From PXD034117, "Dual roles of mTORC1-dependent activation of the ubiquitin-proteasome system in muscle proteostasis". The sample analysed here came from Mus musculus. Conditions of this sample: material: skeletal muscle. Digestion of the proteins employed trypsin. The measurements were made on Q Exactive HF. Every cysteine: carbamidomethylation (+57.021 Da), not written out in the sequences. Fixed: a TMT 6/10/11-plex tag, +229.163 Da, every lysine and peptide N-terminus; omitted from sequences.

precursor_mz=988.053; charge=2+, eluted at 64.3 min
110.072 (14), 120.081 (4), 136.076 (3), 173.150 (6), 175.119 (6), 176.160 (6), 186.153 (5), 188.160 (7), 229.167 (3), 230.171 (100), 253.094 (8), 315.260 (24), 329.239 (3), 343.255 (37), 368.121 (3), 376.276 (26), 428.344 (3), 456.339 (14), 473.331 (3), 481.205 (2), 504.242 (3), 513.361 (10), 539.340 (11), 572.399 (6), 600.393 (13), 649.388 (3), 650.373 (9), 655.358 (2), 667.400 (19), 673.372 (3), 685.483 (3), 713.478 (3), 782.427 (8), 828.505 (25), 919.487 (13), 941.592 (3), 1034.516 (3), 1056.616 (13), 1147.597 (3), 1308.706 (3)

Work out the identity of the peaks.
y1 (376.276); y2 (539.340); y3 (667.400); y4 (782.427); y5 (919.487); y6 (1034.516); y7 (1147.597); b1 (343.255); b2 (456.339); b3 (513.361); b4 (600.393); b5 (713.478); b6 (828.505); b7 (941.592); b8 (1056.616); b10 (1308.706); y3-H2O (649.388); y3-NH3 (650.373); a1 (315.260); a2 (428.344); a4 (572.399); a5 (685.483); int. DH (253.094); int. DHN(deam) (368.121); int. DIDH (481.205); imm. H (110.072); imm. Y (136.076); cleaved tag (230.171)

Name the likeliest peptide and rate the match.
1) LLGSLDIDHN(deam)QYK, 99%

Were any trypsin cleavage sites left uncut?
No.

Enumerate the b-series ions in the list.
b1, b2, b3, b4, b5, b6, b7, b8 and b10.